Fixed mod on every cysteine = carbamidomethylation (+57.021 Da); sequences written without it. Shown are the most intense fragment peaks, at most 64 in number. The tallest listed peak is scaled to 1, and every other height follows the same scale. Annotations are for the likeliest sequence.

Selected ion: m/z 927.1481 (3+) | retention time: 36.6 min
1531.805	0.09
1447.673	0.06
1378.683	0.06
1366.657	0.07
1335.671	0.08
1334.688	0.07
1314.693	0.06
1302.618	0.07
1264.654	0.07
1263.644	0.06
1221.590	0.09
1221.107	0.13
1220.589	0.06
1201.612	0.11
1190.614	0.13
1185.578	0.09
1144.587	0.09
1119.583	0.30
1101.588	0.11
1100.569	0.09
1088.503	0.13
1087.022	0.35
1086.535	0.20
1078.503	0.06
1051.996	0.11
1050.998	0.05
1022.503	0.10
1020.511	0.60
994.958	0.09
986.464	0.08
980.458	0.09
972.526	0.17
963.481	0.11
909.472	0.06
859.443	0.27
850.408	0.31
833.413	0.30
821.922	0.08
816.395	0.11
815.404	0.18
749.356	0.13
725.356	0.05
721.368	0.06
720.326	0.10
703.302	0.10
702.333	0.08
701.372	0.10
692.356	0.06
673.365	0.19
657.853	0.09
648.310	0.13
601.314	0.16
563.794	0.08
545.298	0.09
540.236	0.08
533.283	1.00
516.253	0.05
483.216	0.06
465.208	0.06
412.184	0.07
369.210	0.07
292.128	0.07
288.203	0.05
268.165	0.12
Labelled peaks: 292.128 is int AGY, 369.210 is int PTLG, 412.184 is b4-NH3, 483.216 is b5-NH3, 516.253 is y5-NH3, 533.283 is y5, 540.236 is b6-NH3, 648.310 is y6, 702.333 is b7-H2O, 703.302 is b7-NH3, 720.326 is b7, 749.356 is y7, 815.404 is b8-H2O, 816.395 is b8-NH3, 833.413 is b8, 850.408 is y8, 963.481 is y9, 1020.511 is y10, 1101.588 is y11-H2O, 1119.583 is y11, 1144.587 is b11, 1190.614 is y12, 1201.612 is b12, 1314.693 is b13, 1378.683 is y14
Interpretation: QQATAGYLPTLGLSSTAVGLTTDPGFGR (prob. 99%)
Modifications: none | Molecular formula: C122H195N33O41 | Calculated mass: 2778.4188 Da | Error: +1.3 ppm | Intensity explained: 52% | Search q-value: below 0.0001 | Protein match: Efflux transporter, HAE1 family, outer membrane efflux protein (MXAN_5030, Q1D2D8) | Position in protein: 304-331 | Organism: Myxococcus xanthus | Observed mass: 2778.422 Da
Probably mixed in: TLAMDAVQQAHSGHPGAPMSLAPVAYQLWQQELR (4+, m/z 926.21): 288.203 is y2, 673.365 is y5, 859.443 is y6, 972.526 is y7, 1263.644 is y9, 1334.688 is y10, 1447.673 is b14

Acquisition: The sample derives from Myxococcus xanthus DK 1622. Sample conditions: strain: DK1622 background; material: cells. The peptides come from proteins digested with trypsin. The peptide ions were fragmented by HCD; the mass spectrometer was Orbitrap Exploris 480.